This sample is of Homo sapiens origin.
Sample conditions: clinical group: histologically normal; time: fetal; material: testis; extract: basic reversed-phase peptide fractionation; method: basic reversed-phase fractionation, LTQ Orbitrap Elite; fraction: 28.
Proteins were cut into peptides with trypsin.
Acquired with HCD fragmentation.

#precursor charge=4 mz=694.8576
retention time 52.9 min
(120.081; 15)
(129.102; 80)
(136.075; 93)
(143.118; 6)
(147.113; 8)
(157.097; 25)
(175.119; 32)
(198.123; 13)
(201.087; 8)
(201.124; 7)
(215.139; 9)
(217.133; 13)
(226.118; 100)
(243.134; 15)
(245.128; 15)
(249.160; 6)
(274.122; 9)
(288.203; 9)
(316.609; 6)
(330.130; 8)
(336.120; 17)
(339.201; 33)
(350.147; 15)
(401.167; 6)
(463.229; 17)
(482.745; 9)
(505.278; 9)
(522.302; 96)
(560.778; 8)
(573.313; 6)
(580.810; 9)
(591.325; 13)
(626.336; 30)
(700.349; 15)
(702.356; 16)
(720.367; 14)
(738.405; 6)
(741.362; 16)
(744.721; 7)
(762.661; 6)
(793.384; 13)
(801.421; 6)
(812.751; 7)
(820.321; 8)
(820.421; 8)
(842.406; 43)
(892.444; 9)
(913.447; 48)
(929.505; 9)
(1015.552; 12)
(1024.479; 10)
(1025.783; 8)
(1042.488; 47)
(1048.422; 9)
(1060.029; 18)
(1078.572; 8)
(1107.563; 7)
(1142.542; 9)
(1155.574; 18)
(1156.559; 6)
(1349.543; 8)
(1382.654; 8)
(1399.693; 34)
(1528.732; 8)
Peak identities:
175.12  y_1 +R
288.20  y_2 +L
626.34  y_5 +NSH
741.36  y_6 +D
842.41  y_7 +T
913.45  y_8 +A
1042.49  y_9 +E
1155.57  y_10 +L
1399.69  y_12 +PF
700.35  y_12²⁺
1528.73  y_13 +E
1060.03  y_18²⁺
744.72  y_19³⁺ +I
157.10  b_1 +(+43.01)-I
1024.48  y_9-H2O
1107.56  y_19-H2O²⁺
129.10  a_1
198.12  internal PQ-CO
201.09  internal EA
215.14  internal LE-CO
217.13  internal PF-CO
226.12  internal PQ
243.13  internal LE
245.13  internal PF
339.20  internal PQI
350.15  internal PDH
463.23  internal IPDH
591.33  internal PDHLK
720.37  internal PDHLKE
120.08  immonium F
136.08  immonium Y
Peptide candidates:
#1 (+43.01)-IYPQIPDHLKEPFLEATDNSHLR, 99%
Chemical formula: C125H190N34O38 | Intensity explained: 69% | Protein: Squalene monooxygenase (SQLE, Q14534) | Position in protein: 364-386 | Organism: Homo sapiens | Stretches of unproven order: Y2-Q4, P6-K10, P12-F13, N19-H21